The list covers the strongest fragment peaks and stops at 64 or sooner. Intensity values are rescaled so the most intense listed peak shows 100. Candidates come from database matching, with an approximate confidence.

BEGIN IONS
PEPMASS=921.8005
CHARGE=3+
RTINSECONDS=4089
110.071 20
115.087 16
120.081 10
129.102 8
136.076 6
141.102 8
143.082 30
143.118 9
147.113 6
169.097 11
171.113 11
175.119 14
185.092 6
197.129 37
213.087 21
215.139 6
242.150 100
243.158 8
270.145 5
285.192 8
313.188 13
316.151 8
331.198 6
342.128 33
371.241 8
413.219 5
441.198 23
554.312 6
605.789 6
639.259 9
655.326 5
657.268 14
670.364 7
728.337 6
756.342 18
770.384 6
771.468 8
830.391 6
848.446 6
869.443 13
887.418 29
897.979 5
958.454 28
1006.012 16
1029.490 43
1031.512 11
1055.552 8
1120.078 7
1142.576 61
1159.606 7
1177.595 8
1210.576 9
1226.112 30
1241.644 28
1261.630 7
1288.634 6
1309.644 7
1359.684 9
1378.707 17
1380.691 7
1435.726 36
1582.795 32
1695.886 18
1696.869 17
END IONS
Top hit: AAVAPDEVSEVIFGHVLAAGC[Carbamidomethyl]GQNPVR, confident, 99%
Monoisotopic mass: 2762.3810 Da
Precursor mass error: -0.5 ppm
Cleavages seen: 21 of 26
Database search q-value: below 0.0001
Protein match: Acetyl-CoA acetyltransferase 2 (ACAT2, G1T671)
Residues: 45-71
Species: Oryctolagus cuniculus
Residues whose order the peaks leave open: S9-E10, G22-N24, P25-V26
Assigned peaks: 175.12 y1+; 371.24 y3+; 670.36 y6+; 830.39 y7+; 887.42 y8+; 958.45 y9+; 1029.49 y10+; 1142.58 y11+; 1241.64 y12+; 1378.71 y13+; 1435.73 y14+; 1582.80 y15+; 1695.89 y16+; 848.45 y16++; 897.98 y17++; 1006.01 y19++; 1055.55 y20++; 1120.08 y21++; 1177.60 y22++; 1226.11 y23++; 1261.63 y24++; 143.08 b2+; 242.15 b3+; 313.19 b4+; 115.09 a2+; 285.19 a4+; 141.10 internal AP-CO; 143.12 internal AV-CO; 169.10 internal AP; 171.11 internal AV; 185.09 internal PD-CO; 197.13 internal PV; 213.09 internal PD; 316.15 internal EVS; 342.13 internal PDE; 441.20 internal PDEV; 110.07 imm. H; 120.08 imm. F

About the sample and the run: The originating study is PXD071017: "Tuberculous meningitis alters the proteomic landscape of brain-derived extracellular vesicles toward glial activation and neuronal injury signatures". The specimen is from Oryctolagus cuniculus. Recorded for this sample: material: brain-derived extracellular vesicles. Proteolysis: trypsin. Acquisition instrument: Orbitrap Exploris 240.